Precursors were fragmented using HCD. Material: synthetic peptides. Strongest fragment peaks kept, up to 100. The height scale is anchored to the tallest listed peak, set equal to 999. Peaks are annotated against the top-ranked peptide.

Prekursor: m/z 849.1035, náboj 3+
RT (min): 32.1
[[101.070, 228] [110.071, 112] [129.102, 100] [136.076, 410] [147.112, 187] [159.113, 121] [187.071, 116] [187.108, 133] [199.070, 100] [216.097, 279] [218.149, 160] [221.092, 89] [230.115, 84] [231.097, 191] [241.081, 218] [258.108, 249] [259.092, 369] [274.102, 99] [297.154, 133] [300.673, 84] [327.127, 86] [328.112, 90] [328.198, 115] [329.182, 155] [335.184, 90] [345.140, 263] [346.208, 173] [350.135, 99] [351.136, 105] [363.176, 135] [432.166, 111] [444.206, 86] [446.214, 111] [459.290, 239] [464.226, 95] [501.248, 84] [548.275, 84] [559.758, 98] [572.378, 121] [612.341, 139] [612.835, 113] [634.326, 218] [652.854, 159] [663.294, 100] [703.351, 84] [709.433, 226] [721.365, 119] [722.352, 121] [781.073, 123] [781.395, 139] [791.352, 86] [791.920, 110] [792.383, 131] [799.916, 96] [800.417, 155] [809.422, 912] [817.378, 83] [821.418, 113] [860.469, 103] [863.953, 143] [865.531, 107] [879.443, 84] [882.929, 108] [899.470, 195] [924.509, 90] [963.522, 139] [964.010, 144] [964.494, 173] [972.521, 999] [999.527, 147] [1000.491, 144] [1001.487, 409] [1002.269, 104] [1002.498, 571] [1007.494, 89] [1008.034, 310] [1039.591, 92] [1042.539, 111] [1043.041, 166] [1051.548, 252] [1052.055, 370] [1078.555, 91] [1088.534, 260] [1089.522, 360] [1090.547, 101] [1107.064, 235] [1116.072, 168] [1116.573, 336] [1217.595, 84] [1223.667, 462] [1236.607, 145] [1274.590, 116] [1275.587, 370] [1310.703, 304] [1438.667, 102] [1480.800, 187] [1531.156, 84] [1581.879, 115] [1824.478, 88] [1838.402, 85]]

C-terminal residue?
That is lysine (K).

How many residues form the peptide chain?
It has 26 residues.

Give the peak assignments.
imm(Q): 101.070
imm(H): 110.071
y1-H2O: 129.102
y1: 147.112
a2: 159.113
b2: 187.108
y2: 218.149
b3-H2O: 297.154
int. SQE-H2O: 327.127
y3-H2O: 328.198
y3-NH3: 329.182
int. SQE: 345.140
y3: 346.208
int. PAGH: 363.176
b4: 444.206
y4: 459.290
int. PAGHT: 464.226
y5: 572.378
y12(2+): 612.341
y6: 709.433
y8: 865.531
y20-H2O(2+): 963.522
y20-NH3(2+): 964.010
y20(2+): 972.521
y21-NH3(2+): 999.527
y21(2+): 1008.034
y10: 1039.591
y22-H2O(2+): 1042.539
y22-NH3(2+): 1043.041
y22(2+): 1051.548
y22(2+) M+1: 1052.055
y23-H2O(2+): 1107.064
y23(2+): 1116.072
y23(2+) M+1: 1116.573
b13-H2O: 1217.595
y12: 1223.667
y13: 1310.703
y15: 1480.800
y16: 1581.879

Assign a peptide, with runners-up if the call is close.
VSQESAPAGHTGISPSSSGVHLIQAK (99%)

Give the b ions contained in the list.
b2 and b4.

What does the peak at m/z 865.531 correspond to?
The ion y8 gives the peak at m/z 865.531; it corresponds to the last 8 residues (GVHLIQAK), charge 1+.

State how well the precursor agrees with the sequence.
The expected m/z is 849.1050, making the error -1.8 ppm.